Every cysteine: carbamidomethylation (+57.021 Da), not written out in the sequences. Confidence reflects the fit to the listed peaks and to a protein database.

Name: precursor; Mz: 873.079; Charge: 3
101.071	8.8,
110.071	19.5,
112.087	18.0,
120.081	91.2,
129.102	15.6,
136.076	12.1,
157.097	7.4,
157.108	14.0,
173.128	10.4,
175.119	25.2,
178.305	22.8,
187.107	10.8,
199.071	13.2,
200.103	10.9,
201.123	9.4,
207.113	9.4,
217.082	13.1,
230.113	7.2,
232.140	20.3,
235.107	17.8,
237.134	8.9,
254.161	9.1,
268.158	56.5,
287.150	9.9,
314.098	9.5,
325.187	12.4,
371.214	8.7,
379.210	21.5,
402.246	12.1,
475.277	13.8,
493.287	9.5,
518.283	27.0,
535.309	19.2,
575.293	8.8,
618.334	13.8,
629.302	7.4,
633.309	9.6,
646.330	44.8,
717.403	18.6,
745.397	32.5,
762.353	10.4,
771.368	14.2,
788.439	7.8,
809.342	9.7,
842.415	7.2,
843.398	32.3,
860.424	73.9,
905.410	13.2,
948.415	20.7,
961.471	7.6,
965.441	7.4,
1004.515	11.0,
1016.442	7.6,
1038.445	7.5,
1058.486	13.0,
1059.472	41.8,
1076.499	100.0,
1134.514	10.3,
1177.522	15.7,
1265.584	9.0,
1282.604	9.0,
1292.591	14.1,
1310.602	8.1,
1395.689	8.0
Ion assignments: 175.119: y1 +R; 232.140: y2 +G; 535.309: y4 +FR; 268.158: y4^2; 965.441: y8; 771.368: y13^2; 254.161: b2 +RP; 575.293: b5 +SFS; 646.330: b6 +A; 745.397: b7 +V; 860.424: b8 +D; 961.471: b9 +T; 1076.499: b10 +D; 1310.602: b12 +FS; 157.108: y1-18; 371.214: y3-17; 518.283: y4-17; 633.309: y5-17; 762.353: y6-17; 948.415: y8-17; 1177.522: y10-17; 237.134: b2-17; 629.302: b6-17; 842.415: b8-18; 843.398: b8-17; 1058.486: b10-18; 1059.472: b10-17; 1292.591: b12-18; 618.334: a6; 717.403: a7; 1282.604: a12; 173.128: internal SL-28; 199.071: internal DT-18; 201.123: internal SL; 207.113: internal SF-28; 217.082: internal DT; 230.113: internal TQ; 235.107: internal SF; 101.071: imm(Q); 112.087: imm(R-17); 120.081: imm(F)
Rank 1: RPSFSAVDTDFSLTQGEEDFRGR
Match probability: 99%
Molecular formula: C112H169N33O40
Source protein: Uncharacterized protein (O3P69_012232, A0AAW0TDN6)
Protein's organism: Scylla paramamosain
Observed mass: 2616.215 Da
Order taken from the database: R1-P2, S3-S5, F11-S12, L13-Q15, G16-D19, F20-R21

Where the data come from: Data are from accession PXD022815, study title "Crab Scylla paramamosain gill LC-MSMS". Sample: Scylla paramamosain. The digestion used trypsin. Fragment spectra were generated by HCD and measured on Orbitrap Fusion Lumos.